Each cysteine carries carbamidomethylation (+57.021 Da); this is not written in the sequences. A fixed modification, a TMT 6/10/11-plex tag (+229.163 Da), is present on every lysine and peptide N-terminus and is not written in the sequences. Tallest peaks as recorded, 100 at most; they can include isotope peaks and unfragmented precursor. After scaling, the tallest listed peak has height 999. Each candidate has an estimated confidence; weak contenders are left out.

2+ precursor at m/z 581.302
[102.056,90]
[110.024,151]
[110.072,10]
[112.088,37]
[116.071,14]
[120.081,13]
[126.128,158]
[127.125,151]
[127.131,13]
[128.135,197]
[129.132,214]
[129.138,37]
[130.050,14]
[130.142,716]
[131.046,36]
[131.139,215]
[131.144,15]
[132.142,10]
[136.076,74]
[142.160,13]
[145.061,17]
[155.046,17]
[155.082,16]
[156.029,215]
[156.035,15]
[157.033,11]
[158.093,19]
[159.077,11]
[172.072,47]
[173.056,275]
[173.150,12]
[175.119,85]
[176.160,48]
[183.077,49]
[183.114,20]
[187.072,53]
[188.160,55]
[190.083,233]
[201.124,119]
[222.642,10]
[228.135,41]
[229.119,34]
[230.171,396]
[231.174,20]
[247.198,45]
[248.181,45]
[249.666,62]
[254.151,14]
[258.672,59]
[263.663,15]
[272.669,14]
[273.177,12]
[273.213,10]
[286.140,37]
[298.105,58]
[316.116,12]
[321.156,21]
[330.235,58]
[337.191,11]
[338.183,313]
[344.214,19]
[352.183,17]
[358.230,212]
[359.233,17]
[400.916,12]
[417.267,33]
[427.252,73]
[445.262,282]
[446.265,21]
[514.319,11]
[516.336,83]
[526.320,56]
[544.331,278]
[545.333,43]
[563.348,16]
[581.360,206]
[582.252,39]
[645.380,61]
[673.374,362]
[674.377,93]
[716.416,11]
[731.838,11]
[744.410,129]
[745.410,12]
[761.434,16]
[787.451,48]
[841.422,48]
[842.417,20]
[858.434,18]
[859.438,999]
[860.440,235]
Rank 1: QSVEADING
Est. probability: 0.99
Mods: only the fixed ones | Calculated mass: 1160.5876 Da | Intensity explained: 76% | Cleavages seen: 7 of 8 | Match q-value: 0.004 | Order taken from the database: N8-G9
Fragment matches: 102.056: imm E | 126.128: reporter | 127.125: reporter | 127.131: reporter | 128.135: reporter | 129.132: reporter | 129.138: reporter | 130.142: reporter | 131.139: reporter | 131.144: reporter | 132.142: reporter isotope | 159.077: int. AD-CO | 172.072: y_2-H2O | 173.056: y_2-NH3 | 187.072: int. AD | 190.083: y_2 | 201.124: int. VE-CO | 228.135: int. IN | 229.119: int. VE | 230.171: whole tag | 231.174: whole tag isotope | 286.140: y_3-NH3 | 298.105: int. EAD-H2O | 316.116: int. EAD | 330.235: a_1 | 358.230: b_1 | 359.233: b_1 isotope | 417.267: a_2 | 427.252: b_2-H2O | 445.262: b_2 | 446.265: b_2 isotope | 516.336: a_3 | 526.320: b_3-H2O | 544.331: b_3 | 545.333: b_3 isotope | 645.380: a_4 | 673.374: b_4 | 674.377: b_4 isotope | 716.416: a_5 | 744.410: b_5 | 745.410: b_5 isotope | 841.422: b_6-H2O | 859.438: b_6 | 860.440: b_6 isotope

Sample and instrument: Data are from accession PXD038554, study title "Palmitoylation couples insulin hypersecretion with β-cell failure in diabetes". Organism(s): Mus musculus. Experimental condition: material: pancreatic islets; extract: acyl-RAC palmitoylated protein enrichment. Cleavage enzyme: trypsin. The mass spectrometer used for acquisition was Q Exactive HF.